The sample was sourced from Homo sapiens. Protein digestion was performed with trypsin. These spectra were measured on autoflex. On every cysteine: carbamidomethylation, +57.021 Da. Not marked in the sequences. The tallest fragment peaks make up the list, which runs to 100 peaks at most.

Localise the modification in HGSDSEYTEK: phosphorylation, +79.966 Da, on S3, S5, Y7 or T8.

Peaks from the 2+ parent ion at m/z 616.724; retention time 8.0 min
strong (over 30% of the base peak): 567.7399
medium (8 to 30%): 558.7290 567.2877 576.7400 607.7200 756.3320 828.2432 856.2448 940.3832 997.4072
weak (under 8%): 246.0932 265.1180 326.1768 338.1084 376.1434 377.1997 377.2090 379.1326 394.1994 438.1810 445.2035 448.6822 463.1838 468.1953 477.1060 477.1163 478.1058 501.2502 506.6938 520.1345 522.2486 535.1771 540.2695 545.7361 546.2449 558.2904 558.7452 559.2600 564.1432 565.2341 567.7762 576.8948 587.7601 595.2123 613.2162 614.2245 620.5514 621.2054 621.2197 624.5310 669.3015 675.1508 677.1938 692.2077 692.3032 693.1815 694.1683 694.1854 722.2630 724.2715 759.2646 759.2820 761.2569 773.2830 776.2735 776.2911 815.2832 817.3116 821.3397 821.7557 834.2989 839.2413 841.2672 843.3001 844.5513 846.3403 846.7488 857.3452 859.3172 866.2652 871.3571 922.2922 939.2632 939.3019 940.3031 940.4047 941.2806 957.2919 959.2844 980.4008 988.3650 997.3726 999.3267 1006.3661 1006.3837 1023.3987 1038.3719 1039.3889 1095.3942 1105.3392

Site assignment: S3 (HGS(ph)DSEYTEK). Looking at b4 at 477.1163, y6 at 756.3320 and y7 at 871.3571, the match is with S3, not with S5. Ion evidence (b5 at 564.1432, b6 at 693.1815 and y6 at 756.3320) fits S3, not Y7. Checked against b6 at 693.1815, y6 at 756.3320 and b7 at 856.2448: S3 fits, no fit for T8.

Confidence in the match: secure, 99%
Fragment ions:
567.7399,p-H3PO4^2+
856.2448,b7
997.4072,y9-H3PO4
607.7200,p-H2O^2+
756.3320,y6
940.3832,y8-H3PO4
595.2123,b6-H3PO4
859.3172,b8-H3PO4
1095.3942,y9
693.1815,b6
379.1326,b4-H3PO4
564.1432,b5
477.1163,b4
522.2486,y4-H2O
540.2695,y4
377.1997,y3
957.2919,b8
265.1180,internal YT
1038.3719,y8
669.3015,y5
940.3031,b8-H2O 13C
871.3571,y7
988.3650,b9-H3PO4
939.3019,b8-H2O